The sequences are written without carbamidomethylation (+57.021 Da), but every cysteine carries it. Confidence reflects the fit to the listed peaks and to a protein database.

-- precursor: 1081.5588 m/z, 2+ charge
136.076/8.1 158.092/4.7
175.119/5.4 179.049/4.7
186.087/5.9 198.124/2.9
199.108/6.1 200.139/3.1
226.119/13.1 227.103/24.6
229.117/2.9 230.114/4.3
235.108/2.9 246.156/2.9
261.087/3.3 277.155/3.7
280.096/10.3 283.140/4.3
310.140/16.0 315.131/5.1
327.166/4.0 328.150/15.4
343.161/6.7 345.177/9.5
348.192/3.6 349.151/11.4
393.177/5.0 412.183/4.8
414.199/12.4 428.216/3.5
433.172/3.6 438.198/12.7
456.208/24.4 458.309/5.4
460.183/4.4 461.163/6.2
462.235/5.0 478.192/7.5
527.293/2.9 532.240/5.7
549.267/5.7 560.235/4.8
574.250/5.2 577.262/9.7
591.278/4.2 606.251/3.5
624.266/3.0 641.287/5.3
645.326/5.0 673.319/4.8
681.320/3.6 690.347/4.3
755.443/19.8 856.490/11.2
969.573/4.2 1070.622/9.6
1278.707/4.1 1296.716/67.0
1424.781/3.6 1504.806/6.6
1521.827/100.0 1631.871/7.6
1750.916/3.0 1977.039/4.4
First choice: NAPETQPQPETLTPAEVIAR (0.99)
PTMs: none; Mass error: +0.7 ppm; Explained intensity: 67%; Organism: Spodoptera frugiperda; Neutral mass: 2161.103 Da; Order taken from the database: N1-A2, T5-Q6, P9-E10, P14-E16, V17-I18
Ions assigned: 158.092 (a2); 175.119 (y1); 186.087 (b2); 198.124 (int QP-28); 199.108 (int TP); 226.119 (int QP); 227.103 (int PE); 229.117 (int EV); 230.114 (int TQ); 246.156 (y2); 283.140 (b3); 310.140 (int PET-18); 327.166 (int TQP); 328.150 (int PET); 412.183 (b4); 456.208 (int PETQ); 458.309 (y4); 624.266 (b6-17); 641.287 (b6); 681.320 (int PETQPQ); 755.443 (y7); 856.490 (y8); 969.573 (y9); 1070.622 (y10); 1278.707 (y12-18); 1296.716 (y12); 1424.781 (y13); 1504.806 (y14-17); 1521.827 (y14); 1631.871 (y15-18); 1977.039 (y18)

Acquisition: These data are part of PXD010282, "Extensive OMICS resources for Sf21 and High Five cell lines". The study's record names Spodoptera frugiperda and Trichoplusia ni. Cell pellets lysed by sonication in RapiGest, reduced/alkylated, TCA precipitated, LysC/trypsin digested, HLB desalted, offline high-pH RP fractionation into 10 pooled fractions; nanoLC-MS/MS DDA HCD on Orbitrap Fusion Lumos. Experimental condition: strain: Sf21; material: cells; extract: tryptic peptides, high pH reversed-phase prefractionated; method: MaxQuant Andromeda peak list, HCD FTMS. Protein cleavage by trypsin. These are deconvoluted peaks, so an ion of higher charge, the precursor included, can appear at its 1+ m/z.